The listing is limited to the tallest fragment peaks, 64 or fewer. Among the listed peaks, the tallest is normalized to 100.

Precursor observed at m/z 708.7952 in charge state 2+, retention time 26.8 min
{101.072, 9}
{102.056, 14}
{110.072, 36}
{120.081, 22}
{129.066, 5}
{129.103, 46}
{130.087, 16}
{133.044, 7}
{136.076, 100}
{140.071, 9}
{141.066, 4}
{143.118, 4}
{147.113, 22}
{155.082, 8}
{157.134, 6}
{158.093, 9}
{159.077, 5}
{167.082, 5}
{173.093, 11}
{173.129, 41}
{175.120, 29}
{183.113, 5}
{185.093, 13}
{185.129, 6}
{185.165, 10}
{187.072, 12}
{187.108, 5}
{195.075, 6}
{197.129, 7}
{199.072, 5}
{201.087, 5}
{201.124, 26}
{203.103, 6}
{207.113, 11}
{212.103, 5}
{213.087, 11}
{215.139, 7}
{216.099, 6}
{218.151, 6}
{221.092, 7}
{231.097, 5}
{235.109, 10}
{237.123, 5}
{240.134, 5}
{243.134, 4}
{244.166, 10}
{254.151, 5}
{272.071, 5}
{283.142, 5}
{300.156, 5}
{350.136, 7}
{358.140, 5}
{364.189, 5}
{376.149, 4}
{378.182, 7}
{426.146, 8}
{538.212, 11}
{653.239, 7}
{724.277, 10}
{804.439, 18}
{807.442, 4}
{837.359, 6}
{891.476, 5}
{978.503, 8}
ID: ETYGELADC(cam)C(cam)AK 0.99
PTMs: carbamidomethylation on C9 and carbamidomethylation on C10
Chemical formula: C57H89N15O23S2
Theoretical neutral mass: 1415.5697 Da
Explained intensity: 43%
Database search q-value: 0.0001
Organism: Cavia porcellus
Order taken from the database: E1-T2, Y3-E5
Ions assigned:
{101.072, 9} unknown
{102.056, 14} a1
{110.072, 36} unknown
{120.081, 22} unknown
{129.066, 5} unknown
{129.103, 46} y1-18
{130.087, 16} y1-17
{133.044, 7} imm C(cam)
{136.076, 100} imm Y
{140.071, 9} unknown
{141.066, 4} unknown
{143.118, 4} unknown
{147.113, 22} y1
{155.082, 8} unknown
{157.134, 6} unknown
{158.093, 9} unknown
{159.077, 5} unknown
{167.082, 5} unknown
{173.093, 11} unknown
{173.129, 41} unknown
{175.120, 29} unknown
{183.113, 5} unknown
{185.093, 13} unknown
{185.129, 6} unknown
{185.165, 10} unknown
{187.072, 12} unknown
{187.108, 5} unknown
{195.075, 6} unknown
{197.129, 7} unknown
{199.072, 5} unknown
{201.087, 5} unknown
{201.124, 26} y2-17
{203.103, 6} a2
{207.113, 11} unknown
{212.103, 5} unknown
{213.087, 11} b2-18
{215.139, 7} unknown
{216.099, 6} unknown
{218.151, 6} y2
{221.092, 7} unknown
{231.097, 5} b2
{235.109, 10} unknown
{237.123, 5} unknown
{240.134, 5} unknown
{243.134, 4} unknown
{244.166, 10} unknown
{254.151, 5} unknown
{272.071, 5} unknown
{283.142, 5} unknown
{300.156, 5} GEL internal
{350.136, 7} YGE internal
{358.140, 5} unknown
{364.189, 5} unknown
{376.149, 4} b3-18
{378.182, 7} y3
{426.146, 8} unknown
{538.212, 11} y4
{653.239, 7} y5
{724.277, 10} y6
{804.439, 18} unknown
{807.442, 4} unknown
{837.359, 6} y7
{891.476, 5} unknown
{978.503, 8} unknown

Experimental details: Species in the dataset: Rattus norvegicus and Cavia porcellus. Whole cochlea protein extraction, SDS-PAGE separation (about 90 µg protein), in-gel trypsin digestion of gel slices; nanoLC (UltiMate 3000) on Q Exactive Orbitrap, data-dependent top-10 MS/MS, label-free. Sample details: run type: fraction series; material: cochlea (whole tissue); health: healthy; extract: SDS-PAGE in-gel trypsin digest; fraction: gel slice 4. Protein digestion was performed with trypsin. Recorded with HCD fragmentation (instrument: Q Exactive).